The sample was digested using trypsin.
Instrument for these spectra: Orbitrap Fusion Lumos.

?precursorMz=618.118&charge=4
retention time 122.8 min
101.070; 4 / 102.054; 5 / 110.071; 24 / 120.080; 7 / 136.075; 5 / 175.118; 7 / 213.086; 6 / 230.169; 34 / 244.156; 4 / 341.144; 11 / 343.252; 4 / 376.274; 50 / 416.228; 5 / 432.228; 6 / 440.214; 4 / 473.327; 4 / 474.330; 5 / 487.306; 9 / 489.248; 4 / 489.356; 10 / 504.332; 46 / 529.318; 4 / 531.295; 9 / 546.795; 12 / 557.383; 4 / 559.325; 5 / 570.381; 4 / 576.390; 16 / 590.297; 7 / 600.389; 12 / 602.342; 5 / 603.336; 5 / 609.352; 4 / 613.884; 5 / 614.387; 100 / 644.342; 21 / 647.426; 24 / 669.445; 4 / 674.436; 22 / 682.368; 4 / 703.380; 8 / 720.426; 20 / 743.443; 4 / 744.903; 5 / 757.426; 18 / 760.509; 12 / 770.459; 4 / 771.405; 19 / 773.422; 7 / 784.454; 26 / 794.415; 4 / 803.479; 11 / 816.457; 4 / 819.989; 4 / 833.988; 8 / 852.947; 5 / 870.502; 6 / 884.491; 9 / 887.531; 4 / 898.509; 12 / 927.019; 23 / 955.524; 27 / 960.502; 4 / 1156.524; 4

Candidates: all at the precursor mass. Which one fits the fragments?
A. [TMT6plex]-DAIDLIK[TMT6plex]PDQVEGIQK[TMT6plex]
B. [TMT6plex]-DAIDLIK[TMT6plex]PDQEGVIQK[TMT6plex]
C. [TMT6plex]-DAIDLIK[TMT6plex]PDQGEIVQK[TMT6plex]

A. Looking at matched b and y ions, we get 15 for A, 11 for B and 10 for C.

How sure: secure
Explained peaks: immonium Q at 101.07 | immonium E at 102.05 | int PD at 213.09 | cleaved tag at 230.17 | y2-NH3 2+ at 244.16 | int PDQ at 341.14 | y1 at 376.27 | b2 at 416.23 | int PDQV at 440.21 | y2-NH3 at 487.31 | y2 at 504.33 | b3 at 529.32 | y3-NH3 at 600.39 | b7 2+ at 614.39 | b4 at 644.34 | y4 at 674.44 | b9 2+ at 720.43 | b5 at 757.43 | b10 2+ at 784.45 | y5 at 803.48 | b11 2+ at 833.99 | b6 at 870.50 | b12 2+ at 898.51 | b13 2+ at 927.02
Probable second peptide in the scan: [TMT6plex]-SGDTLLLLHHGDFSAEEVFR, 4+, precursor 618.82. Ions: y1 at 175.12 | b3 at 489.25 | b4 at 590.30 | b5 at 703.38 | b6 at 816.46 | y10 at 1156.52